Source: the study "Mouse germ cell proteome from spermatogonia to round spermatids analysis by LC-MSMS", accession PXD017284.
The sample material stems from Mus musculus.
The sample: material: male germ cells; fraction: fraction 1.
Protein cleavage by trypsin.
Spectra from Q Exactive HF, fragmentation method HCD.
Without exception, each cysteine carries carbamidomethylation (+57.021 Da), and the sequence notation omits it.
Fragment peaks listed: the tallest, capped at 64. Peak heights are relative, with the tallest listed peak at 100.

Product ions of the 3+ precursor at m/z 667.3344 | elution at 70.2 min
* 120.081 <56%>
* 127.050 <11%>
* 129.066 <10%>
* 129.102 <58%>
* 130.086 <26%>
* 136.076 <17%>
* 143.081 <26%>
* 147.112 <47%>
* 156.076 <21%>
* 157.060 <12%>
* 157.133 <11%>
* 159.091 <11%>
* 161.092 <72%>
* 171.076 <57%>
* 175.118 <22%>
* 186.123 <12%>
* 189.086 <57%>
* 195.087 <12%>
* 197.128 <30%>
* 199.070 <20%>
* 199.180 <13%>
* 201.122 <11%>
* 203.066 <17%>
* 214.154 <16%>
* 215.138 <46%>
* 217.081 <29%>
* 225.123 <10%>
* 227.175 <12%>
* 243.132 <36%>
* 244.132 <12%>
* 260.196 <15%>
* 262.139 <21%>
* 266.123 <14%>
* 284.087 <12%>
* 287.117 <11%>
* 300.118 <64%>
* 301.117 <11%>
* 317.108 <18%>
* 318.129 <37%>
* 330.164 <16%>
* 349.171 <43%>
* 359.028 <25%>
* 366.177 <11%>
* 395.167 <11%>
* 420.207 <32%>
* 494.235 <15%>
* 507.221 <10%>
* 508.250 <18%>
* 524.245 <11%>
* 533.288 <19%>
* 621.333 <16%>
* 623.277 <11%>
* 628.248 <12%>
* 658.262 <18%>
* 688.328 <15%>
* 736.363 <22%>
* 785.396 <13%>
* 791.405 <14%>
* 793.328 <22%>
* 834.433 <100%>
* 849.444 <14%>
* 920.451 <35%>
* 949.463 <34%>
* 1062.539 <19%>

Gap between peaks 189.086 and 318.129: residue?
The gap is 129.043, which matches glutamate (E), residue mass 129.043.

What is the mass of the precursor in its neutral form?
By the relation M = (m/z − 1.00728) × 3, M is 1998.981 Da.

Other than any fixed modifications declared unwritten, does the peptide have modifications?
No reportable modification.

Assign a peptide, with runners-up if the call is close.
TSELLEAGHLDPGFLASDK - 99%

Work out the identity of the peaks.
120.081 → imm(F)
129.066 → internal AG
129.102 → y1-H2O
130.086 → y1-NH3
147.112 → y1
161.092 → a2
171.076 → b2-H2O
189.086 → b2
195.087 → internal GH
199.070 → internal SE-H2O
199.180 → internal LL-CO
203.066 → internal SD
215.138 → internal EL-CO
217.081 → internal SE
225.123 → internal EL-H2O
227.175 → internal LL
243.132 → internal EL
262.139 → y2
266.123 → internal AGH
300.118 → b3-H2O
318.129 → b3
330.164 → internal SEL
349.171 → y3
366.177 → internal HLD
395.167 → internal EAGH
420.207 → y4
533.288 → y5
785.396 → y15^2
834.433 → y8
920.451 → b9-H2O
949.463 → y9
1062.539 → y10

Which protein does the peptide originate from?
Arkadia (RNF111) N-terminal like PKA signaling regulator 2N (Ark2n, Q0VAW6), residues 288 to 306.

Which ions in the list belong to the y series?
y1, y2, y3, y4, y5, y8, y9, y10 and y15.

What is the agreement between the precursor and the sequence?
From the calculated m/z, 667.3372, an error of -4.2 ppm follows.

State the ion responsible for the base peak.
m/z 834.433 is identified as y8, representing the last 8 residues (PGFLASDK), charge 1+.